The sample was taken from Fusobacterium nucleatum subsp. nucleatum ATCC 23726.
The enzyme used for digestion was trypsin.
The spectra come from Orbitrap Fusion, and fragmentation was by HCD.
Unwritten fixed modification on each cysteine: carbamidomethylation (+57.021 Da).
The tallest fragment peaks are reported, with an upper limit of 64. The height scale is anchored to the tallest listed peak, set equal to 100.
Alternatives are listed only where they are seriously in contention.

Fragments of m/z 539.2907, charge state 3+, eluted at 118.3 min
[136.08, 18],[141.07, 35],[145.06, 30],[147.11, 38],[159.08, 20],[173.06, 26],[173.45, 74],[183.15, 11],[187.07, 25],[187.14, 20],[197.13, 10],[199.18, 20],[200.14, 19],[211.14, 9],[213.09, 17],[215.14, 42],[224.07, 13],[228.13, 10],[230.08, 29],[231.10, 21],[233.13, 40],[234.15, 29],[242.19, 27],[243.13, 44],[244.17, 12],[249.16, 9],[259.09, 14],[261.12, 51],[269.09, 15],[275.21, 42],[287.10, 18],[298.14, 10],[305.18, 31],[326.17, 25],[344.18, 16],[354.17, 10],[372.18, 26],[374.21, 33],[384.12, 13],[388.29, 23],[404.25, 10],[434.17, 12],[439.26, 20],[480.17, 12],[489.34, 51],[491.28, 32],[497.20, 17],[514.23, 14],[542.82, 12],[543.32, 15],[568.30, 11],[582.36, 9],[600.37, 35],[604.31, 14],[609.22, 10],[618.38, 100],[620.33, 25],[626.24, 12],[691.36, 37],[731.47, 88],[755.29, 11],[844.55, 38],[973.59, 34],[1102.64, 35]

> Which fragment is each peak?
147.11 [y1 +K], 275.21 [y2 +K], 388.29 [y3 +L], 489.34 [y4 +T], 618.38 [y5 +E], 731.47 [y6 +I], 844.55 [y7 +L], 973.59 [y8 +E], 1102.64 [y9 +E], 173.06 [b2 +DG], 287.10 [b3 +N], 514.23 [b5 +NL], 600.37 [y5-H2O], 542.82 [y9-H2O^2], 269.09 [b3-H2O], 384.12 [b4-NH3], 497.20 [b5-NH3], 626.24 [b6-NH3], 755.29 [b7-NH3], 145.06 [a2], 326.17 [int(IET-H2O)], 344.18 [int(IET)], 354.17 [int(LEE-H2O)], 372.18 [int(LEE)], 543.32 [y9-H2O^2 isotope]

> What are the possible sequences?
DGNNLEELIETLKK (99%)
Probable second peptide in the scan: ADPYLFTLAESVASK (3+), giving 187.07 [b2], 234.15 [y2], 305.18 [y3], 404.25 [y4], 491.28 [y5], 620.33 [y6], 691.36 [y7]